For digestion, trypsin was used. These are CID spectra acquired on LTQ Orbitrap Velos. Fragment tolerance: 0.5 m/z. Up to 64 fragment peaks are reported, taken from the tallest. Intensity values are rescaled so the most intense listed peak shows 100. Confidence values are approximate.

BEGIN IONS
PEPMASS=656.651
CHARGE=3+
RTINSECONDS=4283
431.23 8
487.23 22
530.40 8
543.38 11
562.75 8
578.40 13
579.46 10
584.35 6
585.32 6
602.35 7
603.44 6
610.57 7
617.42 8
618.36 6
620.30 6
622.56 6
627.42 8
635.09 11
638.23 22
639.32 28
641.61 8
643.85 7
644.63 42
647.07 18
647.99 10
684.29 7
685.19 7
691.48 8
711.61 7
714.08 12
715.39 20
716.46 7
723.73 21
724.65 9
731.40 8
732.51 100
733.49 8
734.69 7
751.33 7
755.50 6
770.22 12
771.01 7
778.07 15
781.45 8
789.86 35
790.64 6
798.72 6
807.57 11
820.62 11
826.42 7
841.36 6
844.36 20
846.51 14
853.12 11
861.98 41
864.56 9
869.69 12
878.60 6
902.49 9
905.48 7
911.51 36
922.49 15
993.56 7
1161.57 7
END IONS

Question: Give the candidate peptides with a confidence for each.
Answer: EFLDPIEMADYNGNLVK
Assignment confidence: 99%
Other possibilities: none

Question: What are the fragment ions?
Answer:
530.40,y5
644.63,y6
807.57,y7
922.49,y8
993.56,y9
562.75,y10^2
732.51,y13^2
789.86,y14^2
846.51,y15^2
602.35,b5
715.39,b6
844.36,b7
1161.57,b10
861.98,b15^2
911.51,b16^2
487.23,b4-18
584.35,b5-18
826.42,b7-18
853.12,b15-18^2
902.49,b16-18^2
627.42,y11^2 or y6-17
716.46,b6 isotope

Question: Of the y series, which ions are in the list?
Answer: y5, y6, y7, y8, y9, y10, y13, y14 and y15.

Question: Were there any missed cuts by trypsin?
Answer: Missed cleavages: none.